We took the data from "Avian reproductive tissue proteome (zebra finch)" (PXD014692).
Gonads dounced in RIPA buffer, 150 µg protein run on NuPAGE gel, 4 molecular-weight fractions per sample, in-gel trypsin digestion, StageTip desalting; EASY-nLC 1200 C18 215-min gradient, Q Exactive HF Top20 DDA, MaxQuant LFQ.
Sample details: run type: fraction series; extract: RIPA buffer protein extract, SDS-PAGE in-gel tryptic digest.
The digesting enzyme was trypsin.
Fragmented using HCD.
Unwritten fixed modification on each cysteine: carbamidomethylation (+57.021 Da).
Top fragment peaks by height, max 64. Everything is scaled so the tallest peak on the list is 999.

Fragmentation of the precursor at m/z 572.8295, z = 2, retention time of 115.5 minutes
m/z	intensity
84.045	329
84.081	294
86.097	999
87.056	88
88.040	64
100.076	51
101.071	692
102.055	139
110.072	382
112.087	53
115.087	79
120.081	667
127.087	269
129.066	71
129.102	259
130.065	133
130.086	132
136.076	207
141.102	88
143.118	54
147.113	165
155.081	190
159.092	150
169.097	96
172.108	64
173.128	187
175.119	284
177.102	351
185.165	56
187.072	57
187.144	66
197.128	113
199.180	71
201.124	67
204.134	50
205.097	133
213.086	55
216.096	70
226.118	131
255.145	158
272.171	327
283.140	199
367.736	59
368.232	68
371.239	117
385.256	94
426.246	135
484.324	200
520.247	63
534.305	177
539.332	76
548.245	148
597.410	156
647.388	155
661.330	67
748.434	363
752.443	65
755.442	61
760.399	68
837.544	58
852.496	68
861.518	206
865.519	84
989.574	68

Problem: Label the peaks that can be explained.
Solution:
* 175.12 = y1
* 272.17 = y2
* 385.26 = y3
* 484.32 = y4
* 597.41 = y5
* 367.74 = y6²⁺
* 548.25 = b5
* 661.33 = b6
* 760.40 = b7
* 255.15 = y2-NH3
* 368.23 = y3-NH3
* 84.05 = a1
* 197.13 = a2
* 520.25 = a5
* 86.10 = imm(L/I)
* 101.07 = imm(Q)
* 102.06 = imm(E)
* 110.07 = imm(H)
* 112.09 = imm(R-NH3)

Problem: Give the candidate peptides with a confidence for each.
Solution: [Gln->pyro-Glu]-QIGEHLVIPR (prob. 90%)
Likely co-fragmented peptide: GPQLTLYVPR [z=2] - b2 155.08, b3 283.14, y3 371.24, y4 534.31, y5 647.39, y6 748.43, y7 861.52, y8 989.57